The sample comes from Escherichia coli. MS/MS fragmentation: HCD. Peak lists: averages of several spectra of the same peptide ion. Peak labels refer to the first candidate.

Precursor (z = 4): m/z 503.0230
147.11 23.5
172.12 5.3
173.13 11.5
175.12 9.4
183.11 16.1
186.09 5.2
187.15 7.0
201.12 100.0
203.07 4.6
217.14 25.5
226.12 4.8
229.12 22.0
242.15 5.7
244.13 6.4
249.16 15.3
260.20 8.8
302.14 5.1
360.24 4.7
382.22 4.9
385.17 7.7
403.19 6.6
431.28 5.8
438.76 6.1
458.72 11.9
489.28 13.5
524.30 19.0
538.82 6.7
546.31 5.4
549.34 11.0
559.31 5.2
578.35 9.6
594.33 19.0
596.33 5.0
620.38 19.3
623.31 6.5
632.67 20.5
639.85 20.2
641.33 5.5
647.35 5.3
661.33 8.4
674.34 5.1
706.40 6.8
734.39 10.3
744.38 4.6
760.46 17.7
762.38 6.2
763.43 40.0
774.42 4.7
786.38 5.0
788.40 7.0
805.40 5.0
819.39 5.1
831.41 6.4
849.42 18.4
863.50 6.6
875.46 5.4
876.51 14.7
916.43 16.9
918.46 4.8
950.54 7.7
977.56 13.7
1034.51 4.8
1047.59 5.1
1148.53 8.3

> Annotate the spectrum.
y1 at 147.11, y2 at 260.20, y5 at 549.34, y6 at 620.38, y8 at 863.50, y9 at 950.54, y10 at 1047.59, y10(2+) at 524.30, y16(3+) at 594.33, y17(3+) at 632.67, b2 at 229.12, b6 at 774.42, b7 at 875.46, y11-NH3(2+) at 559.31, a2 at 201.12, internal IRFE at 546.31

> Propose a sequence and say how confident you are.
LDIRFETSPSDKAAAFIK (99%)

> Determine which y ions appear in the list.
y1, y2, y5, y6, y8, y9, y10, y16 and y17.

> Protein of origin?
2',3'-cyclic-nucleotide 2'-phosphodiesterase/3'-nucleotidase (cpdB, P08331), residues 604 to 621.